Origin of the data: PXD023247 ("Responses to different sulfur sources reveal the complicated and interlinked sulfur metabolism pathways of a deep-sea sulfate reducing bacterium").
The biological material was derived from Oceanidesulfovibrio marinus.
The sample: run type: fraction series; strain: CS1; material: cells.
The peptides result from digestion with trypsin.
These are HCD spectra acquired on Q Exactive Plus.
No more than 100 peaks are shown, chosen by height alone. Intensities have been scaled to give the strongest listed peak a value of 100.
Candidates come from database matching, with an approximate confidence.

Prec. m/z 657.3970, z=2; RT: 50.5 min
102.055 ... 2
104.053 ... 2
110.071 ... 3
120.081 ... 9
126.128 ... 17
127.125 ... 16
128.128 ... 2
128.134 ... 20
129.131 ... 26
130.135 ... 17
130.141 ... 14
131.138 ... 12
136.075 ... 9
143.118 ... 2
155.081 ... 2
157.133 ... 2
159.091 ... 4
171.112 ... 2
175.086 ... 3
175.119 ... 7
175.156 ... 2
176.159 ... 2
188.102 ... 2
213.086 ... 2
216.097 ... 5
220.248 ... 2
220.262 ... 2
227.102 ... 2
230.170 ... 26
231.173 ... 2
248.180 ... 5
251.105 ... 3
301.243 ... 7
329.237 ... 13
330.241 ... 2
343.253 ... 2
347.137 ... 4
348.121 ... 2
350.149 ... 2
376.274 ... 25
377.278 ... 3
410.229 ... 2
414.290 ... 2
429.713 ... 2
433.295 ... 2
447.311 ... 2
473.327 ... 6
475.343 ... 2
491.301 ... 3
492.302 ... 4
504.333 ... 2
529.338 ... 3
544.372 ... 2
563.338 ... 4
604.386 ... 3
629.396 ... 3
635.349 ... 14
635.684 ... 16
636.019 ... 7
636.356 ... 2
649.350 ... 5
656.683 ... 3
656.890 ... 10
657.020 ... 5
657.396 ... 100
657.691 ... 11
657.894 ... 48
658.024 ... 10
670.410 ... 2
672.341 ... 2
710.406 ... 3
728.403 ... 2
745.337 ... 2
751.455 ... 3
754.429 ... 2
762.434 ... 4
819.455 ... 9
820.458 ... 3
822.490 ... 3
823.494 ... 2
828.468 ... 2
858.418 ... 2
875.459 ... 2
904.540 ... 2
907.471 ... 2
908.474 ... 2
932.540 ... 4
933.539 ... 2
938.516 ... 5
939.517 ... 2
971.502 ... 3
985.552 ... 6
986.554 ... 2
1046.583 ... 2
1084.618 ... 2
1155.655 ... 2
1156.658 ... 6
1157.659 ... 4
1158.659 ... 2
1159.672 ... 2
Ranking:
- [TMT6plex]-VYAFLDK[TMT6plex], 99%
PTMs: a TMT 6/10/11-plex tag on the N-terminus and a TMT 6/10/11-plex tag on K7 | Monoisotopic mass: 1312.7797 Da | Intensity explained: 63% | Bond coverage: 6 of 6 | Taxon: Oceanidesulfovibrio marinus | Residues the ladder does not order: none
Annotated peaks: 657.396 is p^2 | 657.894 is p^2 isotope | 230.170 is intact tag | 129.131 is reporter ion | 376.274 is y1 | 128.134 is reporter ion | 130.135 is reporter ion | 126.128 is reporter ion | 127.125 is reporter ion | 130.141 is reporter ion | 329.237 is b1 | 131.138 is reporter ion | 120.081 is imm(F) | 136.075 is imm(Y) | 301.243 is a1 | 985.552 is y6 | 938.516 is b6 | 492.302 is b2 | 563.338 is b3 | 377.278 is y1 isotope | 751.455 is y4 | 822.490 is y5 | 604.386 is y3 | 491.301 is y2 | 710.406 is b4 | 823.494 is y5 isotope | 986.554 is y6 isotope | 128.128 is reporter ion | 231.173 is intact tag isotope | 330.241 is b1 isotope | 939.517 is b6 isotope